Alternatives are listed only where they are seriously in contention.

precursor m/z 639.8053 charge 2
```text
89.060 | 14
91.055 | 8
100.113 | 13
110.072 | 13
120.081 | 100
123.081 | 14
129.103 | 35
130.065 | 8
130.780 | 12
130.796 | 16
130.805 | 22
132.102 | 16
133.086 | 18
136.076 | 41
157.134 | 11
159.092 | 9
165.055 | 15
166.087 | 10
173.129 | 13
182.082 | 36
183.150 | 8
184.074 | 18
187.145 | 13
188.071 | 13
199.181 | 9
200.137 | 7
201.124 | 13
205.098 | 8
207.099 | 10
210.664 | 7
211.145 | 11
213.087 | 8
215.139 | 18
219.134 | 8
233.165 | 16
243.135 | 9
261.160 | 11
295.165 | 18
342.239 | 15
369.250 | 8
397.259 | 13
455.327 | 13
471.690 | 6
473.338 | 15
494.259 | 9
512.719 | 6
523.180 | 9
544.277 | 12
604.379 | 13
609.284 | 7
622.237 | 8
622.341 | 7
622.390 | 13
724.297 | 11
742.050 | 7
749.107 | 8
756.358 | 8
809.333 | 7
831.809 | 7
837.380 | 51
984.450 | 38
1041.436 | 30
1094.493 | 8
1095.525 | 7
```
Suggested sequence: DPMPDPALFLY
Estimated confidence: 99%
Other contenders: none
Molecular formula: C61H87N11O17S
Calculated mass: 1277.6002 Da
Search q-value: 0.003
From protein: Coiled-coil domain-containing 92B (CCDC92B, A0A8I5KY20)
Protein positions: 205-215
Protein's organism: Homo sapiens
Residues whose order the peaks leave open: D1-P2, M3-A7
Assigned peaks: 182.082 -> y1, 295.165 -> y2, 213.087 -> b2, 724.297 -> b7, 837.380 -> b8, 984.450 -> b9, 494.259 -> int. PDPAL, 120.081 -> imm F, 136.076 -> imm Y

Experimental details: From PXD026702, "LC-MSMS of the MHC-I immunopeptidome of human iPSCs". Sample organism: Homo sapiens. The analysis was done without digesting the sample with a protease. The spectra were recorded on Q Exactive HF.